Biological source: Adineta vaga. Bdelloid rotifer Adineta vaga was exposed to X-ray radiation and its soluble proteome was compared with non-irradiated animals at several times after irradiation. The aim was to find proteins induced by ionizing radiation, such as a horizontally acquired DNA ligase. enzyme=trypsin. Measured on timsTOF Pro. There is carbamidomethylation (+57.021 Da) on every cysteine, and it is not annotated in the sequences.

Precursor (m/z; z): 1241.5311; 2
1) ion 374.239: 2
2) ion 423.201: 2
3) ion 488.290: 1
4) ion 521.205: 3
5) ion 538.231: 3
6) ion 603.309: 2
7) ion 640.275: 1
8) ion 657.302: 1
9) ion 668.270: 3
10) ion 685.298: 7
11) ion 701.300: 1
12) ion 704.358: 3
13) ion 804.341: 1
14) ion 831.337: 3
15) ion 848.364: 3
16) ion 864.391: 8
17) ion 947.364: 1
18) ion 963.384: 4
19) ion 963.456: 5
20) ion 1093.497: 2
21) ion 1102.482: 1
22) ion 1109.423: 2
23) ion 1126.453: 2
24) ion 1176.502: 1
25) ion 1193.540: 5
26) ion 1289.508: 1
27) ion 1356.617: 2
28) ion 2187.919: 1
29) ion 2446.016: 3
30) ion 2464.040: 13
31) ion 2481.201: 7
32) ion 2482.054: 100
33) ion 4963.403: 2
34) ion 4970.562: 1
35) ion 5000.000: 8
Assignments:
- y6, 704.358
- y7 +C, 864.391
- y8 +V, 963.456
- y10 +TE, 1193.540
- y11 +Y, 1356.617
- b3 +QFF, 423.201
- b4 +D, 538.231
- b5 +F, 685.298
- b6 +Y, 848.364
- b7 +D, 963.384
- b8 +Y, 1126.453
- b9 +Y, 1289.508
- y10-NH3, 1176.502
- b4-NH3, 521.205
- b5-NH3, 668.270
- b6-NH3, 831.337
- b8-NH3, 1109.423
- a5, 657.302
- p, 2482.054
Candidate: QFFDFYDYYTEVCIENSNK
How sure: 99%
Modifications: only the fixed ones
Theoretical neutral mass: 2481.0471 Da
Precursor error: +0.2 ppm
Intensity explained: 76%
Bonds covered: 10 of 18
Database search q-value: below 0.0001
Source protein: Ubiquitin-conjugating enzyme E2 Z (BJG266_LOCUS1014, A0A813SDW8)
Order not fixed by the main ion series: Q1-F3, T10-E11, I14-K19